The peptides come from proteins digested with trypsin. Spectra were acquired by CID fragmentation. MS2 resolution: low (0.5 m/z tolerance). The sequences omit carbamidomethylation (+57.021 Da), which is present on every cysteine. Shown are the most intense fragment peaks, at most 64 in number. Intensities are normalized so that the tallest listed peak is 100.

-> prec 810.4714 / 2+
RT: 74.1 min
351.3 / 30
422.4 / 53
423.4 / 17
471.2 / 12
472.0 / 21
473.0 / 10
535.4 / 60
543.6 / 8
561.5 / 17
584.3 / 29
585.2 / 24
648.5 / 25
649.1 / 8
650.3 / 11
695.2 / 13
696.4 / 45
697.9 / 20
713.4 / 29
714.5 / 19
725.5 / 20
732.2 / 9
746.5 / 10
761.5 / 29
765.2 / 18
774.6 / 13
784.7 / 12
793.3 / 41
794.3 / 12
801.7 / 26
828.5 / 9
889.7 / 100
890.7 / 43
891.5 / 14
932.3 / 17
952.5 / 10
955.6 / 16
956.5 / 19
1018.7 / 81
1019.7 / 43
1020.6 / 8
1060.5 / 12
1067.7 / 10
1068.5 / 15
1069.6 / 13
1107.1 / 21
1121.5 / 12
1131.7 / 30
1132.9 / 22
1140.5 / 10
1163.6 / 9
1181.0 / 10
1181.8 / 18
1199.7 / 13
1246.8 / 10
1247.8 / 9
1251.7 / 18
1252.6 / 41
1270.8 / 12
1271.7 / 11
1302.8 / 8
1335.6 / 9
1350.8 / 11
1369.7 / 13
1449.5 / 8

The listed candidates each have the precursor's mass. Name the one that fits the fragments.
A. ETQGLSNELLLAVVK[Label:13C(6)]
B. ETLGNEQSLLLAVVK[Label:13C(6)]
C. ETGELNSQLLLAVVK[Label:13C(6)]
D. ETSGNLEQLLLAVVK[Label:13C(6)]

Result: D, ETSGNLEQLLLAVVK[Label:13C(6)].

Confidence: 0.99
Fragment ions:
- 889.7: y8
- 1018.7: y9
- 535.4: y5
- 422.4: y4
- 890.7: y8 M+1
- 1019.7: y9 M+1
- 1252.6: b12-NH3
- 351.3: y3
- 1131.7: y10
- 761.5: y7
- 584.3: b6-H2O
- 713.4: b7-H2O
- 801.7: precursor-H2O++
- 648.5: y6
- 1132.9: y10 M+1
- 1251.7: b12-H2O
- 423.4: y4 M+1
- 1068.5: b10-NH3
- 471.2: b5-H2O
- 1350.8: b13-H2O
- 1302.8: y12